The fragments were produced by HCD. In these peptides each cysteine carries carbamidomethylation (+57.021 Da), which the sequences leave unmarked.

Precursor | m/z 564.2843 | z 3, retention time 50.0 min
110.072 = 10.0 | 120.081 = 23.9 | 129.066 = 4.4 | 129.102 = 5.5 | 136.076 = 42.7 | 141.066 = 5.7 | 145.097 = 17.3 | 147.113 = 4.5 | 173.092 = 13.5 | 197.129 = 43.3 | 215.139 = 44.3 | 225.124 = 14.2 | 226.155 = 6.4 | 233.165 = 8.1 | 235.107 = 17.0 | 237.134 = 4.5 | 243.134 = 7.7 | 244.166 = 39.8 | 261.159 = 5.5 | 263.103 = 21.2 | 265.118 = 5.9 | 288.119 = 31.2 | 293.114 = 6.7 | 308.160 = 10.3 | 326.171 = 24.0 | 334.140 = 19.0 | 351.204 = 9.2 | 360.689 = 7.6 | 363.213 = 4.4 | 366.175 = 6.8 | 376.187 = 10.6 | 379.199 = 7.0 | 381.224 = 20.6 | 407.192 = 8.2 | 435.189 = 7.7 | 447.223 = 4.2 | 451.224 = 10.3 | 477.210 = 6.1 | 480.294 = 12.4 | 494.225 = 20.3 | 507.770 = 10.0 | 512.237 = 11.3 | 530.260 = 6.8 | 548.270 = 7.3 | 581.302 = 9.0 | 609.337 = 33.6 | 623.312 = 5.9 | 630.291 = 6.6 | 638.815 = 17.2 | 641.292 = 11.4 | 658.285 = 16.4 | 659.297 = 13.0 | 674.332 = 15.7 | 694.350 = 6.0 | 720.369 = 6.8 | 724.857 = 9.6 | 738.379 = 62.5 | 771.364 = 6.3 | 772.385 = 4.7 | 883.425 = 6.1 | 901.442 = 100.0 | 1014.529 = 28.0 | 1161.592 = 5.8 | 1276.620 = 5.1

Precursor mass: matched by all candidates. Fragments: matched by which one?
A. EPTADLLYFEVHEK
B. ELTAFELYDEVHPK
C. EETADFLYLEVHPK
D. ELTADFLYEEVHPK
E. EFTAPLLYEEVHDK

Best fit: D

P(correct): 99%
Peak assignments:
110.072: imm H
120.081: imm F
129.102: y1-H2O
136.076: imm Y
145.097: internal TA-CO
147.113: y1
173.092: internal TA
215.139: a2
225.124: b2-H2O
226.155: y2-H2O
233.165: internal FL-CO
235.107: internal DF-CO
237.134: internal VH
243.134: b2
244.166: y2
261.159: internal FL
263.103: internal DF
265.118: internal YE-CO
288.119: internal TAD
293.114: internal YE
326.171: b3-H2O
334.140: internal ADF
360.689: y6-H2O(2+)
363.213: y3-H2O
366.175: internal EVH
376.187: internal DFL
381.224: y3
435.189: internal TADF
447.223: internal ADFL
451.224: y7(2+)
480.294: y4
507.770: y8(2+)
512.237: b5-H2O
581.302: y9(2+)
609.337: y5
638.815: y10(2+)
674.332: y11(2+)
720.369: y6-H2O
724.857: y12(2+)
738.379: y6
772.385: b7-H2O
883.425: y7-H2O
901.442: y7
1014.529: y8
1161.592: y9
1276.620: y10